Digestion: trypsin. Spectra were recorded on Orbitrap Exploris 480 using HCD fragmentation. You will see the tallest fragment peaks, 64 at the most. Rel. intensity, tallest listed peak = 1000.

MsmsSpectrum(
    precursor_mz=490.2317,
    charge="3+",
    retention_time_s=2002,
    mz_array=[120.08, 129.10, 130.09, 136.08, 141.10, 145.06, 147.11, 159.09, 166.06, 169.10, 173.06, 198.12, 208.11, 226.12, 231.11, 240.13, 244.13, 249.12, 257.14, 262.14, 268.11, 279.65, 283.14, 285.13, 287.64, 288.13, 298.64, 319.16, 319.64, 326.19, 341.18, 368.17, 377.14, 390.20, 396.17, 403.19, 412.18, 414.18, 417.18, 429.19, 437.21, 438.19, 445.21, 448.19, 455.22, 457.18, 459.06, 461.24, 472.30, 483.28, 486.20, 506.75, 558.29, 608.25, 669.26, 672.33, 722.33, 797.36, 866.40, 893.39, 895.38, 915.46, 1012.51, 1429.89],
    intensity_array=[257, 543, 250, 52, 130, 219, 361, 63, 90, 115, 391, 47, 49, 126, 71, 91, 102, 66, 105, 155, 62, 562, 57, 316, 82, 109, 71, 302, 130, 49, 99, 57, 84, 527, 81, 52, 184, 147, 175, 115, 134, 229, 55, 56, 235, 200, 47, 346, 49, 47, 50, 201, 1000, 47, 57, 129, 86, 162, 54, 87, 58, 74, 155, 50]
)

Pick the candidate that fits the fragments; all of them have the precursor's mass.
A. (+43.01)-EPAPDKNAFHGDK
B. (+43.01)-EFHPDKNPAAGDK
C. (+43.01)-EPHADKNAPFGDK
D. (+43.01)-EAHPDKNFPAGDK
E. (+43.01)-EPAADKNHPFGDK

B - (+43.01)-EFHPDKNPAAGDK. b and y ions with a match: 6 for A, 15 for B, 4 for C, 6 for D and 5 for E.

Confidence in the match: fairly confident
Peaks accounted for: 147.11 y1, 262.14 y2, 319.16 y3, 390.20 y4, 461.24 y5, 558.29 y6, 279.65 y6 2+, 672.33 y7, 915.46 y9, 1012.51 y10, 506.75 y10 2+, 173.06 b1, 457.18 b3, 669.26 b5, 797.36 b6, 129.10 y1-H2O, 130.09 y1-NH3, 244.13 y2-H2O, 893.39 b7-H2O, 145.06 a1, 429.19 a3, 141.10 internal PA-CO, 169.10 internal PA, 240.13 internal PAA, 257.14 internal FH-CO, 283.14 internal NPA, 285.13 internal FH, 341.18 internal PDK, 412.18 internal PAAGD, 455.22 internal PDKN, 120.08 imm(F)